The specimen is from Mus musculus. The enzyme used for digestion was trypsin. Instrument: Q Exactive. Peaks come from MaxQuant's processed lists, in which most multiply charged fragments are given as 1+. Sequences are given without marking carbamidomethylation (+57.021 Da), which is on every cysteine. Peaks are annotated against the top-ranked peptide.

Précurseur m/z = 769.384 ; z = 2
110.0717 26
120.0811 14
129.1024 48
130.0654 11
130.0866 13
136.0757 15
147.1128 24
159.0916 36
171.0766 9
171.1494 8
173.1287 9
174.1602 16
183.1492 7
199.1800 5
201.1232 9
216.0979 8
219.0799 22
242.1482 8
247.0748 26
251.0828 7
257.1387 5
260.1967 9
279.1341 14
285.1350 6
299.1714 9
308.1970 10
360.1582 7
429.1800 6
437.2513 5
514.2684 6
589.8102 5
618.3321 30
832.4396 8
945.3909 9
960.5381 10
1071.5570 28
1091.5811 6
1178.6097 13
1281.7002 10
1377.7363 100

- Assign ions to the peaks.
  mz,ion
147.11,y1
260.20,y2
832.44,y7
960.54,y8
1091.58,y9
1178.61,y10
589.81,y10^2
247.07,b2
360.16,b3
129.10,y1-18
130.09,y1-17
429.18,b4-18
219.08,a2

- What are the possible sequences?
  DMLSMKEDINTLK
Confidence: almost certain, 99%

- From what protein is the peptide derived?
  Coiled-coil domain-containing protein 54 (Ccdc54, Q9DAL3), residues 125 to 137.

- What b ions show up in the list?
  b2 and b3.